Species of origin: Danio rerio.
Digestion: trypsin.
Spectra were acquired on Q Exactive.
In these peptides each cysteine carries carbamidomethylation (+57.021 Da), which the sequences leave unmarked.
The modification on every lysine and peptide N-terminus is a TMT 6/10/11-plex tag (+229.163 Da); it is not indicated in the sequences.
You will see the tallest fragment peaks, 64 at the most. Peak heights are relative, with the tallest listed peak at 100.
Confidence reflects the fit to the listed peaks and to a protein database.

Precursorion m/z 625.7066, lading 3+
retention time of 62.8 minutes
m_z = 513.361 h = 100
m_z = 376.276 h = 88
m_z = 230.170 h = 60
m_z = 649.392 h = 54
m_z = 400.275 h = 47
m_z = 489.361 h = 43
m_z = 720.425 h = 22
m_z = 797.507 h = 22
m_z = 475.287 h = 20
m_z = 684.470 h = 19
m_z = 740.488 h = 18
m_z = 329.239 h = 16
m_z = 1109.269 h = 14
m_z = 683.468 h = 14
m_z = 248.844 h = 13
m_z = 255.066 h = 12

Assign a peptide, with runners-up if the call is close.
VAIIGGGTSGLACIK
Confidence: confident

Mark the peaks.
513.361 → b3
376.276 → y1
230.170 → cleaved tag
649.392 → y3
400.275 → b2
489.361 → y2
720.425 → y4
797.507 → b7
740.488 → b6
329.239 → b1
683.468 → b5